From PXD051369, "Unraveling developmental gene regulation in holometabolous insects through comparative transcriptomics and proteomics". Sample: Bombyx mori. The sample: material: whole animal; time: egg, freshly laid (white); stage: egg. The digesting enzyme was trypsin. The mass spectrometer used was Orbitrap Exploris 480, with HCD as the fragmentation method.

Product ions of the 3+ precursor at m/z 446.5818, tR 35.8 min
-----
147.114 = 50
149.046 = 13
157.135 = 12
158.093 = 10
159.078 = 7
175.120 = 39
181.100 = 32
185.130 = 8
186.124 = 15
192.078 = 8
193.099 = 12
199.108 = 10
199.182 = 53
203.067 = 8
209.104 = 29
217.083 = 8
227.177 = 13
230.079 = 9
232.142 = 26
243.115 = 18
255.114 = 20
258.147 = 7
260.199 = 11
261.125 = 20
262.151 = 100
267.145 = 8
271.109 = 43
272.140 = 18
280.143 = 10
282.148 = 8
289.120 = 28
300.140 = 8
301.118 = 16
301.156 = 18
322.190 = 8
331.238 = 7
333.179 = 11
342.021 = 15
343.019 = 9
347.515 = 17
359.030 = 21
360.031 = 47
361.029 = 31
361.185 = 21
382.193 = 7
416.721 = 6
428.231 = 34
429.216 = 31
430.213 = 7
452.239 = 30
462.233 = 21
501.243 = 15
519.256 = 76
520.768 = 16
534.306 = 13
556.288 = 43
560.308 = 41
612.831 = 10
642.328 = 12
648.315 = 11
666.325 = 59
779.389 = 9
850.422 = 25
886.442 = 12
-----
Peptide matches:
#1 LIAHALADRDSR (very strong, 99%)
Precursor error: +1.8 ppm | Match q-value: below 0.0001 | Protein match: Band 7 domain-containing protein (A0A8R2R6Q3) | Protein's organism: Bombyx mori
Matched peaks:
-----
147.114 = 50 [none]
149.046 = 13 [none]
157.135 = 12 [none]
158.093 = 10 [y1-NH3]
159.078 = 7 [none]
175.120 = 39 [y1]
181.100 = 32 [none]
185.130 = 8 [none]
186.124 = 15 [none]
192.078 = 8 [none]
193.099 = 12 [none]
199.108 = 10 [none]
199.182 = 53 [a2]
203.067 = 8 [none]
209.104 = 29 [none]
217.083 = 8 [none]
227.177 = 13 [b2]
230.079 = 9 [none]
232.142 = 26 [none]
243.115 = 18 [none]
255.114 = 20 [none]
258.147 = 7 [none]
260.199 = 11 [none]
261.125 = 20 [none]
262.151 = 100 [y2]
267.145 = 8 [y4++]
271.109 = 43 [none]
272.140 = 18 [none]
280.143 = 10 [int AHA]
282.148 = 8 [none]
289.120 = 28 [none]
300.140 = 8 [none]
301.118 = 16 [none]
301.156 = 18 [none]
322.190 = 8 [int IAH]
331.238 = 7 [none]
333.179 = 11 [none]
342.021 = 15 [none]
343.019 = 9 [none]
347.515 = 17 [y9+++]
359.030 = 21 [none]
360.031 = 47 [none]
361.029 = 31 [none]
361.185 = 21 [none]
382.193 = 7 [none]
416.721 = 6 [y7++]
428.231 = 34 [none]
429.216 = 31 [none]
430.213 = 7 [none]
452.239 = 30 [y8++]
462.233 = 21 [none]
501.243 = 15 [none]
519.256 = 76 [none]
520.768 = 16 [y9++]
534.306 = 13 [none]
556.288 = 43 [y10++]
560.308 = 41 [none]
612.831 = 10 [y11++]
642.328 = 12 [none]
648.315 = 11 [y5]
666.325 = 59 [none]
779.389 = 9 [none]
850.422 = 25 [none]
886.442 = 12 [y8-NH3]
-----